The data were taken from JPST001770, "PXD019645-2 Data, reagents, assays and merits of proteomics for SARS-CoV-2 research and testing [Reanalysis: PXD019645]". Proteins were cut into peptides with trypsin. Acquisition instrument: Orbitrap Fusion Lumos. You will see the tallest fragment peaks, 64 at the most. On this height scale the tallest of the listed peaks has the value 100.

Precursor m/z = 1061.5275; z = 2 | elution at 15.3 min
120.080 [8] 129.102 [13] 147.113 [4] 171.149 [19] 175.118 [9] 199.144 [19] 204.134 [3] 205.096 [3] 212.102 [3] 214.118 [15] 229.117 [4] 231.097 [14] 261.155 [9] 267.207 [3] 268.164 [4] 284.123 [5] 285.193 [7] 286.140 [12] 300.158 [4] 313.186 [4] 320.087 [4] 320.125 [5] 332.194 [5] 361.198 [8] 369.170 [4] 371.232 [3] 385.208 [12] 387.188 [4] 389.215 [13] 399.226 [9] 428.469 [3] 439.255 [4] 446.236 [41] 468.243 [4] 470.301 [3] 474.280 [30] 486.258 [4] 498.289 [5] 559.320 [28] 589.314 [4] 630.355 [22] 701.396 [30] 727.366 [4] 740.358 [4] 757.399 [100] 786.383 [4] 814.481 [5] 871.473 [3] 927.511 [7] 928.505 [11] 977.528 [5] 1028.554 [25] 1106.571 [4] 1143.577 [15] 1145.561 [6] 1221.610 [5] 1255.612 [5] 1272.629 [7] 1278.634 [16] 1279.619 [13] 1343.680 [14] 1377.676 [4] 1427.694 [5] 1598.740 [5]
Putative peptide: VVADLSC[Carbamidomethyl]VGDEYIAALGGAGGK
Match probability: 99%
Not ruled out: none
Modified residues: carbamidomethylation on C7; Formula: C91H148N24O32S; Monoisotopic mass: 2121.0412 Da; Precursor error: -0.4 ppm; Intensity explained: 43%; Bonds covered: 17 of 21; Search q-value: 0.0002; Order taken from the database: A3-D4, S6-V8
Peak labels: y1 at 147.11, y2 at 204.13, y3 at 261.16, y4 at 332.19, y5 at 389.22, y6 at 446.24, y7 at 559.32, y8 at 630.36, y9 at 701.40, y10 at 814.48, y11 at 977.53, y12 at 1106.57, y13 at 1221.61, y14 at 1278.63, b2 at 199.14, b4 at 385.21, b5 at 498.29, y1-H2O at 129.10, a2 at 171.15, VAD internal at 286.14, ADL internal at 300.16, AALG internal at 313.19, ADLS internal at 387.19, VADL internal at 399.23